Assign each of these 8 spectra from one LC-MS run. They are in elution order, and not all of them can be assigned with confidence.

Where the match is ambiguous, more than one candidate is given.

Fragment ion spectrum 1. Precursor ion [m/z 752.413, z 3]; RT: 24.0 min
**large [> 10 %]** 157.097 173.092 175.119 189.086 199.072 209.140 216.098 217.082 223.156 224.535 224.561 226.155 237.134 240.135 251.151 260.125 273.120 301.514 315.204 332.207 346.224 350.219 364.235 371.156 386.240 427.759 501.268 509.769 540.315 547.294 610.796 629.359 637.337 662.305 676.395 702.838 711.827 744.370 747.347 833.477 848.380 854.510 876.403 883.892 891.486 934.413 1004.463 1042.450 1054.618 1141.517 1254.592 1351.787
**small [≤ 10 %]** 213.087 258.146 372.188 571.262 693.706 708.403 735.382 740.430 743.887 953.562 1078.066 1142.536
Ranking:
1. VGTNTDGEKPSLTVPKKDAPAK with an M+2 precursor (confidence 99%)
What each peak is: 157.10 = b2; 240.14 = b3-H2O; 258.15 = b3; 273.12 = int. GTN; 315.20 = y3; 372.19 = b4; 386.24 = y4; 427.76 = y8²⁺; 501.27 = y5; 540.32 = int. PKKDA; 629.36 = y6; 676.40 = y13²⁺; 740.43 = y7-NH3; 833.48 = y16²⁺; 854.51 = y8; 953.56 = y9; 1054.62 = y10; 1351.79 = y13

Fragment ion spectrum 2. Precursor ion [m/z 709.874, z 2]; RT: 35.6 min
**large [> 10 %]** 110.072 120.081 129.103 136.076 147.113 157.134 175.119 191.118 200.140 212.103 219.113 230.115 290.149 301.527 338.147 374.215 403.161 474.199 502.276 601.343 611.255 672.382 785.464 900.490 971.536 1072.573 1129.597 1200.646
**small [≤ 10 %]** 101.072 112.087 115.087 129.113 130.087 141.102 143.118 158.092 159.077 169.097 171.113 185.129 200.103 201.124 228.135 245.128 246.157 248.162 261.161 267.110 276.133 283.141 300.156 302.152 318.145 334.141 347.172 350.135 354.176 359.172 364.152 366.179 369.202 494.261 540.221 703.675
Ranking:
1. FAAGTADLAVQQAR (confidence 99%)
What each peak is: 101.07 = immonium Q; 112.09 = immonium R-NH3; 120.08 = immonium F; 129.11 = immonium R; 143.12 = int. AV-CO; 157.13 = int. LA-CO; 158.09 = y1-NH3; 159.08 = int. GT; 171.11 = int. AV; 175.12 = y1; 185.13 = int. LA; 191.12 = a2; 200.10 = int. QA; 200.14 = int. VQ-CO; 212.10 = int. AGT-H2O; 219.11 = b2; 228.14 = int. VQ; 230.12 = int. AGT; 246.16 = y2; 290.15 = b3; 300.16 = int. ADL; 347.17 = b4; 374.22 = y3; 502.28 = y4; 601.34 = y5; 672.38 = y6; 785.46 = y7; 900.49 = y8; 971.54 = y9; 1072.57 = y10; 1129.60 = y11; 1200.65 = y12

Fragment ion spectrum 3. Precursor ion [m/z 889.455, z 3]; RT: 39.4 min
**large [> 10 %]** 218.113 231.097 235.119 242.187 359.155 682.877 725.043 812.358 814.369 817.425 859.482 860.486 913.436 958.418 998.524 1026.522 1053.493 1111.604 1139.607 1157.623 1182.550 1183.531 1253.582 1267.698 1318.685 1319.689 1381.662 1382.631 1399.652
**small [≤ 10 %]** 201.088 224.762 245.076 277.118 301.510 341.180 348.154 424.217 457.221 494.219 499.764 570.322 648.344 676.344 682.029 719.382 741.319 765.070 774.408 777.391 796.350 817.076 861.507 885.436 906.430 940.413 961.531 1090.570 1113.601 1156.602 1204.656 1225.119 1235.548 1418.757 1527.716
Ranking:
1. EDVERGQVIIKPGSVTPHTEFEAQ (confidence 90%)
What each peak is: 201.09 = y2-NH3; 218.11 = y2; 231.10 = int. TE; 235.12 = int. PH; 242.19 = int. IK; 245.08 = b2; 277.12 = int. EF; 341.18 = int. PGSV; 348.15 = int. FEA; 457.22 = b8²⁺; 494.22 = y4; 682.88 = b12²⁺; 741.32 = int. PHTEFE; 796.35 = b7-H2O; 814.37 = b7; 885.44 = a8; 913.44 = b8; 940.41 = y8-H2O; 958.42 = y8; 998.52 = a9; 1026.52 = b9; 1111.60 = a10; 1139.61 = b10; 1225.12 = b22²⁺; 1267.70 = b11; 1382.63 = y13-NH3; 1399.65 = y13

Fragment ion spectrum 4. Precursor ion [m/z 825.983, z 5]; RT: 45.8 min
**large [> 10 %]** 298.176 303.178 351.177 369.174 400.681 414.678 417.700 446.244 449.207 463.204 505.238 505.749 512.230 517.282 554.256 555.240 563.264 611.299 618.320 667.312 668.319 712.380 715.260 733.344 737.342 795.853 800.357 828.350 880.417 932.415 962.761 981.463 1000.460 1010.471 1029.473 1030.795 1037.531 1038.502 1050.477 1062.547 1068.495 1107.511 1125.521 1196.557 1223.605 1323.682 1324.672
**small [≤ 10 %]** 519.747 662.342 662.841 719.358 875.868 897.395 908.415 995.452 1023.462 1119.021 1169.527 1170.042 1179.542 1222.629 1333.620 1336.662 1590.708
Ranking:
1. IC[+57.0215]THVGC[+57.0215]PISLYEQQTHHVLC[+57.0215]PC[+57.0215]HQSTFDLSDGAR with an M+2 precursor (confidence 98%)
What each peak is: 298.18 = int. PIS; 303.18 = y3; 414.68 = b7²⁺; 463.20 = b8²⁺; 505.24 = y5; 512.23 = b4; 519.75 = b9²⁺; 554.26 = b10-H2O²⁺; 563.26 = b10²⁺; 611.30 = b5; 618.32 = y6; 667.31 = y12²⁺; 668.32 = b6; 733.34 = y7; 795.85 = y14²⁺; 800.36 = a7; 828.35 = b7; 875.87 = y15²⁺; 880.42 = y8; 908.42 = y23³⁺; 932.42 = y16²⁺; 962.76 = y24³⁺; 981.46 = y9; 1000.46 = y25³⁺; 1029.47 = y26³⁺; 1050.48 = y18²⁺; 1068.50 = y10; 1107.51 = b10-H2O; 1125.52 = b10; 1169.53 = y20²⁺; 1179.54 = y11-NH3; 1196.56 = y11; 1333.62 = y12; 1590.71 = y14

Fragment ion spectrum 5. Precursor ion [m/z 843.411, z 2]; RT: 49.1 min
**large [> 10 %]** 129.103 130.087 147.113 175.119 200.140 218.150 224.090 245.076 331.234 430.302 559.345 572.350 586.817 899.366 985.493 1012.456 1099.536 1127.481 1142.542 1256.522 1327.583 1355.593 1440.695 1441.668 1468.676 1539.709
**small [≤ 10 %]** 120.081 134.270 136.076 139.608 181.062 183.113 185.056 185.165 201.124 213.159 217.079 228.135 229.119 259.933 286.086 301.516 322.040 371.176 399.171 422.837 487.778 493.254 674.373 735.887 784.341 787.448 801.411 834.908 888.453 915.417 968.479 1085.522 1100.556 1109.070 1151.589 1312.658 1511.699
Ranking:
1. MN[-17.0265]GIDRNDLDEVIAK (confidence 70%)
2. something else (confidence 30%)
What each peak is: 129.10 = y1-H2O; 130.09 = y1-NH3; 147.11 = y1; 185.17 = int. VI-CO; 200.14 = y2-H2O; 201.12 = y2-NH3; 213.16 = int. VI; 218.15 = y2; 229.12 = int. ID; 245.08 = int. DE; 286.09 = b3; 331.23 = y3; 371.18 = a4; 399.17 = b4; 430.30 = y4; 559.35 = y5; 586.82 = y10²⁺; 674.37 = y6; 784.34 = b7; 899.37 = b8; 1012.46 = b9; 1127.48 = b10; 1256.52 = b11; 1355.59 = b12; 1468.68 = b13; 1539.71 = b14

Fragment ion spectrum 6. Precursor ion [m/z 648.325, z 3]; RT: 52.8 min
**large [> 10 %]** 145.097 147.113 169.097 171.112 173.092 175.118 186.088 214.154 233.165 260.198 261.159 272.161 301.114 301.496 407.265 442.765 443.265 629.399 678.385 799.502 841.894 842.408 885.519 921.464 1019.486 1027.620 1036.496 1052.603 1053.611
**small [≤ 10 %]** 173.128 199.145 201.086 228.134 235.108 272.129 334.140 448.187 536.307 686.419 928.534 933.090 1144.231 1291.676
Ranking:
1. FLNADFAKN[+0.9840]GGEAAEFLK (confidence 85%)
2. something else (confidence 15%)
What each peak is: 147.11 = y1; 233.17 = a2; 260.20 = y2; 261.16 = b2; 301.11 = int. NAD; 334.14 = int. ADF; 407.27 = y3; 536.31 = y4; 678.39 = y6; 841.89 = y16²⁺; 921.46 = y9; 1036.50 = y10

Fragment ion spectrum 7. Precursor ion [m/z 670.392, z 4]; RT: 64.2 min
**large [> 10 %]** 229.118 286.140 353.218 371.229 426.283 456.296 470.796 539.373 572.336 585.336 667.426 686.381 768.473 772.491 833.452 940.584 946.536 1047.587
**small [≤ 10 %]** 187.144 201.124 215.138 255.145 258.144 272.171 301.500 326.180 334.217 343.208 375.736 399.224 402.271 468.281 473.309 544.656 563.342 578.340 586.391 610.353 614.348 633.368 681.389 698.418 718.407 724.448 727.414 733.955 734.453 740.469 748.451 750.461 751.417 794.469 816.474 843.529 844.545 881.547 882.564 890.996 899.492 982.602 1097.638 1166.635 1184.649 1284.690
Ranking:
1. [+57.0215]-RLVLQTITDKGIVHTLFTEIAPR (confidence 65%)
2. something else (confidence 35%)
What each peak is: 187.14 = int. TI-CO; 215.14 = int. TI; 255.15 = y2-NH3; 272.17 = y2; 326.18 = y3-NH3; 334.22 = b5²⁺; 343.21 = y3; 375.74 = b6-H2O²⁺; 426.28 = b3; 456.30 = y4; 539.37 = b4; 544.66 = b14³⁺; 578.34 = b15³⁺; 585.34 = y5; 633.37 = b11-NH3²⁺; 667.43 = b5; 686.38 = y6; 698.42 = b12²⁺; 718.41 = y13-H2O²⁺; 727.41 = y13²⁺; 750.46 = b6-H2O; 768.47 = b6; 816.47 = b14²⁺; 833.45 = y7; 881.55 = b7; 891.00 = y16-NH3²⁺; 899.49 = y16²⁺; 946.54 = y8; 982.60 = b8; 1047.59 = y9; 1097.64 = b9; 1166.64 = y10-H2O; 1184.65 = y10

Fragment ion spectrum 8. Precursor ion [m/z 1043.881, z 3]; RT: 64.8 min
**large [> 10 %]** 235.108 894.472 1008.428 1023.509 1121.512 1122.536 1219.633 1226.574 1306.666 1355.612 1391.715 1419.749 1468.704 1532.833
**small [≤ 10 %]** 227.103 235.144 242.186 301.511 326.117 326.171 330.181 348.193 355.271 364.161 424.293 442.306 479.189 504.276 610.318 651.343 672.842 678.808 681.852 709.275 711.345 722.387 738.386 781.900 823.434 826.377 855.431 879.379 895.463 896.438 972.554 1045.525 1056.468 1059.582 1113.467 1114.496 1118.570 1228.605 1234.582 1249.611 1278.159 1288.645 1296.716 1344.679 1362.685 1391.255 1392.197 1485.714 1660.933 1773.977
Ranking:
1. AYLPEHDTEGLEIKILSPVEATAFSLER with an M+1 precursor (confidence 99%)
What each peak is: 227.10 = int. PE; 235.11 = b2; 242.19 = int. IK; 326.17 = y5²⁺; 330.18 = b3-H2O; 348.19 = b3; 355.27 = int. IKI; 364.16 = int. PEH; 442.31 = int. KILS; 479.19 = int. PEHD; 504.28 = y4; 610.32 = y11²⁺; 651.34 = y5; 709.28 = int. PEHDTE; 711.35 = b6; 722.39 = y6; 823.43 = y7; 826.38 = b7; 855.43 = b15²⁺; 894.47 = y8; 1023.51 = y9; 1056.47 = b9; 1113.47 = b10; 1219.63 = y11; 1226.57 = b11; 1278.16 = y23²⁺; 1288.65 = y12-H2O; 1306.67 = y12; 1355.61 = b12; 1419.75 = y13; 1468.70 = b13; 1532.83 = y14; 1660.93 = y15; 1773.98 = y16

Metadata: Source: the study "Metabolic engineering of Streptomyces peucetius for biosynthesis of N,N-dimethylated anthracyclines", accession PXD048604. Organism: Streptomyces peucetius subsp. caesius. Peptides were produced with trypsin as the protease. Run on Q Exactive HF, fragmented with HCD.